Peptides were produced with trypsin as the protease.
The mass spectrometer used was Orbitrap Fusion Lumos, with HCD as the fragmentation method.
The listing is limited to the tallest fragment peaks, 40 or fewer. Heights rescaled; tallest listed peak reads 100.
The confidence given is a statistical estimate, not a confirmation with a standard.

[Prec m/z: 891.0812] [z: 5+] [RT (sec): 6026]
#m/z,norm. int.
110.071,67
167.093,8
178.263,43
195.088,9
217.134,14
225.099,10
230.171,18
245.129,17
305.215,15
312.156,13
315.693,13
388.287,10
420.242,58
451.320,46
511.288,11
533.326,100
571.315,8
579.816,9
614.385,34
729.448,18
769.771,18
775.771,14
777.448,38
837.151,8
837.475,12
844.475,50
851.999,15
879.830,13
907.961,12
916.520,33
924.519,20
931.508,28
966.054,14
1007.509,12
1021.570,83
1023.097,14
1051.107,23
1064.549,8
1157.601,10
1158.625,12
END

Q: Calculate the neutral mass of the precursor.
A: M = (m/z − 1.00728) × 5 = 4450.370 Da.

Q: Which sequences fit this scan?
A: (tmtpro)-DIPVDSPELK(tmtpro)EVLGHSIAQLNAENDHPFYYK(tmtpro)
Confidence: almost certain

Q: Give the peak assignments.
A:
immonium H: 110.071
internal GH-CO: 167.093
internal GH: 195.088
internal PF-CO: 217.134
internal HS: 225.099
internal PF: 245.129
whole tag: 305.215
internal PVD: 312.156
b(1): 420.242
y(1): 451.320
y(5)(2+): 511.288
b(2): 533.326
y(6)(2+): 579.816
y(2): 614.385
b(4): 729.448
b(16)(3+): 775.771
y(3): 777.448
b(18)(3+): 837.151
b(5): 844.475
b(10)(2+): 851.999
b(19)(3+): 879.830
y(12)(2+): 907.961
b(11)(2+): 916.520
y(4): 924.519
b(6): 931.508
b(12)(2+): 966.054
y(14)(2+): 1007.509
y(5): 1021.570
b(14)(2+): 1051.107
b(8): 1157.601
y(6): 1158.625

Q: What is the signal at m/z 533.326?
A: m/z: 533.326 | Ion: b(2) | Description: the first 2 residues (DI), charge 1+

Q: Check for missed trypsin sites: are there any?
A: 1, C-terminal to K10.